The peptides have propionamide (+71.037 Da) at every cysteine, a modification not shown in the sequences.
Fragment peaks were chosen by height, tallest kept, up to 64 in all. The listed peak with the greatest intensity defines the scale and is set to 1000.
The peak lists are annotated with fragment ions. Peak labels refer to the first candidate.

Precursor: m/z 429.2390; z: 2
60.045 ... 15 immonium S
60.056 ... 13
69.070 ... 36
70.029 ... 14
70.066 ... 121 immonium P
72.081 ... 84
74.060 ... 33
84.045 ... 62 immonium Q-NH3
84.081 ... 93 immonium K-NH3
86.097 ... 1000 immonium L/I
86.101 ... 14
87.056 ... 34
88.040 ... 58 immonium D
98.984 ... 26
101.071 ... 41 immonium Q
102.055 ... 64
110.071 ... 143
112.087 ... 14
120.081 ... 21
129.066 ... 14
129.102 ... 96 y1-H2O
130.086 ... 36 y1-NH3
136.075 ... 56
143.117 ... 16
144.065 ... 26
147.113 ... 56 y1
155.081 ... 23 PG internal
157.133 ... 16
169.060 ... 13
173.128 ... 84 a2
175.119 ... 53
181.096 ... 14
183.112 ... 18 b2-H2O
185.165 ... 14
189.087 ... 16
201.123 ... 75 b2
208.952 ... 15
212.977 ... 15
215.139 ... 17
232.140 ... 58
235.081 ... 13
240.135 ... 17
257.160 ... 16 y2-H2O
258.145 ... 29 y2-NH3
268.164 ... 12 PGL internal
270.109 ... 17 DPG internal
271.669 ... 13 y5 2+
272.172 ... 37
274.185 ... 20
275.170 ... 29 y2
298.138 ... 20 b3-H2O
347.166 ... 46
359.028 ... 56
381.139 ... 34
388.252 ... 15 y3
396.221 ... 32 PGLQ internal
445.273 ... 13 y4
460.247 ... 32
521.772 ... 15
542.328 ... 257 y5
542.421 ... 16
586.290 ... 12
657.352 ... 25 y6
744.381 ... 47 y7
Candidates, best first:
1. ISDPGLQK: very high, 99%
Modifications: none
Monoisotopic mass: 856.4654 Da
Precursor error: -2.3 ppm
Share of listed intensity explained: 67%
Cleavages seen: 7 of 7
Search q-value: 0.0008
Protein's organism: Bos taurus
Measured neutral mass: 856.463 Da

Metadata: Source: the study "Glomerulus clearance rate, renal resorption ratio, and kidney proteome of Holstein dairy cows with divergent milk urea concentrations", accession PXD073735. Sample organism: Bos taurus. The sample: strain: German Holstein; material: kidney cortex and medulla; medium: total mixed ration, 15% crude protein. Peptides were produced with trypsin as the protease. Instrument for these spectra: Q Exactive HF.